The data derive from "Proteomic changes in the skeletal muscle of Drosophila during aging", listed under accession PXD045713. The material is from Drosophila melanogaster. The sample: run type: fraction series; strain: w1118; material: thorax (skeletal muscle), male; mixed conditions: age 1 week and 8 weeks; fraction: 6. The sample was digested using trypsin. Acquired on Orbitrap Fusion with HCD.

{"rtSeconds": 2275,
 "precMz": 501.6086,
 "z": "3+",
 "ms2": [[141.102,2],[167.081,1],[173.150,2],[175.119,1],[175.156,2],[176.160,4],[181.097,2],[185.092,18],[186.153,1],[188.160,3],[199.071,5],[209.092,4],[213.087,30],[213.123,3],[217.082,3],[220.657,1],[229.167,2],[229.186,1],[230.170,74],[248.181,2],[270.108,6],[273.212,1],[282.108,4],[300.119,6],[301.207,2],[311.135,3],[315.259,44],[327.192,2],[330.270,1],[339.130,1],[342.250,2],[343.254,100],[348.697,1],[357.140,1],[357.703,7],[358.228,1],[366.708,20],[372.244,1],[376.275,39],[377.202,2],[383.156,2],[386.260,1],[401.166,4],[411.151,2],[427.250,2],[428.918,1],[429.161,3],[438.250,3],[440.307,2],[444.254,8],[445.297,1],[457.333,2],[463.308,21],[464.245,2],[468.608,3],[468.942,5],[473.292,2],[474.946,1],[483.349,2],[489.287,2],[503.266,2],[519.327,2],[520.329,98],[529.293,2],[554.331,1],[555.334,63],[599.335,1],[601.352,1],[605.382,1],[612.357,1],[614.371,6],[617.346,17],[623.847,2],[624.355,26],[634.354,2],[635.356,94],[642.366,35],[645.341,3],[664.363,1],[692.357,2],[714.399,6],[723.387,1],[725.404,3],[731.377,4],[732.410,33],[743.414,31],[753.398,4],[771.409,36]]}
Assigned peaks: y1 +K[TMT6plex] = 376.275, y2 +S = 463.308, y3 +G = 520.329, y4 +D = 635.356, y5 +P = 732.410, y5²⁺ = 366.708, b1 +[TMT6plex]-I = 343.254, b2 +P = 440.307, b3 +D = 555.334, b4 +S = 642.366, b5 +E = 771.409, y2-H2O = 445.297, y4-H2O = 617.346, y5-H2O = 714.399, y5-H2O²⁺ = 357.703, b4-H2O = 624.355, b5-H2O = 753.398, a1 = 315.259, a4 = 614.371, a5 = 743.414, int(PD-CO) = 185.092, int(SE-H2O) = 199.071, int(PD) = 213.087, int(SE) = 217.082, int(PDG) = 270.108, int(PDS-H2O) = 282.108, int(PDS) = 300.119, int(PDGS) = 357.140, int(PDSE) = 429.161, cleaved tag = 230.170
Peptide matches:
#1 [TMT6plex]-IPDSEPDGSK[TMT6plex] (99%)
Mods: a TMT 6/10/11-plex tag on the N-terminus and a TMT 6/10/11-plex tag on K10 | Monoisotopic mass: 1501.8030 Da | Intensity explained: 87% | Backbone bonds with an ion: 9 of 9 | Protein match: Uncharacterized protein, isoform C (Dmel\CG9784, M9PHS8) | Residues: 12-21 | Measured neutral mass: 1501.804 Da | Stretches of unproven order: none